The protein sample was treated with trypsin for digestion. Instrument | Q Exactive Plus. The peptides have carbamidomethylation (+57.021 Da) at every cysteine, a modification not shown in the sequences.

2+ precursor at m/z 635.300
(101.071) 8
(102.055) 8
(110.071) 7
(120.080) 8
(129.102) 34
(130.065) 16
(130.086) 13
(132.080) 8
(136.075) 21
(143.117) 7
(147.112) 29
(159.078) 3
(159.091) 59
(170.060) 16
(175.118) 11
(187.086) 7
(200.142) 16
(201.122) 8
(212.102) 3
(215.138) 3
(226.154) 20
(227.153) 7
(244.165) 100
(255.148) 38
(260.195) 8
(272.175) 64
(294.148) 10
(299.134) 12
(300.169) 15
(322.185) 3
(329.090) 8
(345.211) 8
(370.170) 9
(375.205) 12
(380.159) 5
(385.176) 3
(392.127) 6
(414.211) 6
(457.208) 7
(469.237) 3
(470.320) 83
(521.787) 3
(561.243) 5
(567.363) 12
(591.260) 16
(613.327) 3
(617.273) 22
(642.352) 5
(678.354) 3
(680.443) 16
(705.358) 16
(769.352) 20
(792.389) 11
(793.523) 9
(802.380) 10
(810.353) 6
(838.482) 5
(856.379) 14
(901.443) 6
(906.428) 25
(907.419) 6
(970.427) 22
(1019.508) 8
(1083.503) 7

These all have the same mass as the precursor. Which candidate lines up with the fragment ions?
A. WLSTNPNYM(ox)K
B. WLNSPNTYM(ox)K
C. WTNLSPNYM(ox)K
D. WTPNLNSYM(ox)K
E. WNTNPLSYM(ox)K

Select B (WLNSPNTYM(ox)K). Looking at matched b and y ions, we get 6 for A, 10 for B, 4 for C, 4 for D and 4 for E.

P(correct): 99%
Matched peaks:
* 129.102 = y1-H2O
* 130.086 = y1-NH3
* 136.075 = immonium Y
* 147.112 = y1
* 159.091 = immonium W
* 272.175 = a2
* 294.148 = y2
* 299.134 = int. NSP
* 300.169 = b2
* 385.176 = y6 2+
* 414.211 = b3
* 457.208 = y3
* 769.352 = y6
* 792.389 = y7-CH4SO
* 856.379 = y7
* 906.428 = y8-CH4SO
* 970.427 = y8
* 1019.508 = y9-CH4SO
* 1083.503 = y9